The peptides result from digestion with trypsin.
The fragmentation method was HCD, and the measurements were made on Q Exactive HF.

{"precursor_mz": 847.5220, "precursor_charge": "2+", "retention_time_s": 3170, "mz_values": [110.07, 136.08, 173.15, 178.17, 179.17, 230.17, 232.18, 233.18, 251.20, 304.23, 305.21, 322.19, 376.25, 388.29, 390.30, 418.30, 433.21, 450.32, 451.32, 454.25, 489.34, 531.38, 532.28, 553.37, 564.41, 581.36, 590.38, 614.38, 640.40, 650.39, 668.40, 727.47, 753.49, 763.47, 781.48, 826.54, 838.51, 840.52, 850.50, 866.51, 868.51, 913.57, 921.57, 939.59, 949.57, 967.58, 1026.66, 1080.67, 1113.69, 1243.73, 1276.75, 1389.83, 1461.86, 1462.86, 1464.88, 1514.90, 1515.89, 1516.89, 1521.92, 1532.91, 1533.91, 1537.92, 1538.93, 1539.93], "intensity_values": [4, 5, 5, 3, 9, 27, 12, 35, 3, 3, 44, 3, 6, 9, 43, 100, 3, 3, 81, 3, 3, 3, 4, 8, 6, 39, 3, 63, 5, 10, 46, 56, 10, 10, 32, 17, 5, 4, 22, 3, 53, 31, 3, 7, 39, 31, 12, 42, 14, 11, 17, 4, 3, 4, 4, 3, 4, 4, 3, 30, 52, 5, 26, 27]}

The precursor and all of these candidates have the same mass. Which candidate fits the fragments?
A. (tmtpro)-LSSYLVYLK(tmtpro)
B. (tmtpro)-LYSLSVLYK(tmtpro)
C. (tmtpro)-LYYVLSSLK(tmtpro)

Answer: B
b and y ions with a match: 9 for A, 16 for B and 7 for C.

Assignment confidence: 0.99
What each peak is:
136.08: Y immonium
305.21: intact tag
390.30: a1
418.30: b1
451.32: y1
553.37: a2
581.36: b2
614.38: y2
640.40: a3
650.39: b3-H2O
668.40: b3
727.47: y3
753.49: a4
763.47: b4-H2O
781.48: b4
826.54: y4
838.51: parent-H2O 2+
840.52: a5
850.50: b5-H2O
868.51: b5
913.57: y5
939.59: a6
949.57: b6-H2O
967.58: b6
1026.66: y6
1080.67: b7
1113.69: y7
1243.73: b8
1276.75: y8